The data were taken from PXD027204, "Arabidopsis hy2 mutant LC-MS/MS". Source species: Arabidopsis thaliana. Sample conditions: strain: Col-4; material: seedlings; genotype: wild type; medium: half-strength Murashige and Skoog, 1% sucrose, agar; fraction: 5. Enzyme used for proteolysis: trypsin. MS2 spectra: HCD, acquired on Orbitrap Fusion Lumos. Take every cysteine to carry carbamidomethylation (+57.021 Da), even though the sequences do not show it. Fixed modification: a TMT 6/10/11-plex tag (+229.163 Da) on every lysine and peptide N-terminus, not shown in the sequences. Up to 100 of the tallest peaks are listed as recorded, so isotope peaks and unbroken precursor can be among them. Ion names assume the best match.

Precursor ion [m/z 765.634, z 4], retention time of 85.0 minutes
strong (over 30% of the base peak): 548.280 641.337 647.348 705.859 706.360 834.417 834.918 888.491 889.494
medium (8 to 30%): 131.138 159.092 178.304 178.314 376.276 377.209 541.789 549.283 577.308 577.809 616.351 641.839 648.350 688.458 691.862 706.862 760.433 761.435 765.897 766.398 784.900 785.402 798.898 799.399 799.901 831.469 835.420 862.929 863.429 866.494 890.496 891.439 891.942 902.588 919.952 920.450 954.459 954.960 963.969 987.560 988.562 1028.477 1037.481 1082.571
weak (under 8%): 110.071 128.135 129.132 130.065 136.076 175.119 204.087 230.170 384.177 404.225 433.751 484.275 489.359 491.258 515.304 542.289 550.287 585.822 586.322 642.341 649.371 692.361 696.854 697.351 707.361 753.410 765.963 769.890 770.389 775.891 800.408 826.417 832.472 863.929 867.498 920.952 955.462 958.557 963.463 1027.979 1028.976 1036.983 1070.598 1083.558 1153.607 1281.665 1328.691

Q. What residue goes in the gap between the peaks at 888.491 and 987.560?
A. Peak-to-peak difference 99.069; matches valine (V), residue mass 99.068.

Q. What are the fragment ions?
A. y1 +R (175.119), y3 +TQ (404.225), y4 +S (491.258), y5 +G (548.280), y6 +V (647.348), y7 +L (760.433), y8 +A (831.469), y9 +G (888.491), y10 +V (987.560), y15²⁺ (696.854), b3 +DAV (515.304), b4 +T (616.351), b5 +H (753.410), b5²⁺ (377.209), b6 +L (866.494), b6²⁺ (433.751), b7²⁺ +T (484.275), b8 +D (1082.571), b8²⁺ (541.789), b9 +A (1153.607), b9²⁺ (577.308), b10 +Q (1281.665), b10²⁺ (641.337), b11²⁺ +E (705.859), b12²⁺ +W (798.898), b13²⁺ +A (834.417), b14²⁺ +G (862.929), b15²⁺ +G (891.439), b16²⁺ +G (919.952), b17²⁺ +S (963.463), b18²⁺ +M(ox) (1036.983), y11-CH4SO (1070.598), y15-CH4SO (1328.691), b17-H2O²⁺ (954.459), b18-H2O²⁺ (1027.979), b18-NH3²⁺ (1028.477), H immonium (110.071), W immonium (159.092), intact tag (230.170), tag reporter (128.135), tag reporter (129.132), tag reporter (131.138), b8²⁺ M+1 (542.289), y5 M+1 (549.283), y5 M+2 (550.287), b9²⁺ M+1 (577.809), b10²⁺ M+1 (641.839), b10²⁺ M+2 (642.341), y6 M+1 (648.350), y15²⁺ M+1 (697.351), b11²⁺ M+1 (706.360), b11²⁺ M+2 (706.862), b11²⁺ M+3 (707.361), y7 M+1 (761.435), b12²⁺ M+1 (799.399), b12²⁺ M+2 (799.901), b12²⁺ M+3 (800.408), y8 M+1 (832.472), b13²⁺ M+1 (834.918), b13²⁺ M+2 (835.420), b14²⁺ M+1 (863.429), b14²⁺ M+2 (863.929), b6 M+1 (867.498), y9 M+1 (889.494), y9 M+2 (890.496), b15²⁺ M+1 (891.942), b16²⁺ M+1 (920.450), b16²⁺ M+2 (920.952), b17-H2O²⁺ M+1 (954.960), b17-H2O²⁺ M+2 (955.462), b17²⁺ M+1 (963.969), y10 M+1 (988.562), b18-NH3²⁺ M+1 (1028.976), b18²⁺ M+1 (1037.481)

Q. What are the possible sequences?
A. DAVTHLTDAQEWAGGGSM(ox)VGALVGSTQR [secure, 99%]

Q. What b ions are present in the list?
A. b3, b4, b5, b6, b7, b8, b9, b10, b11, b12, b13, b14, b15, b16, b17 and b18.

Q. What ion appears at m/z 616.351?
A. The peak at m/z 616.351 belongs to b4, i.e. the first 4 residues (DAVT), charge 1+.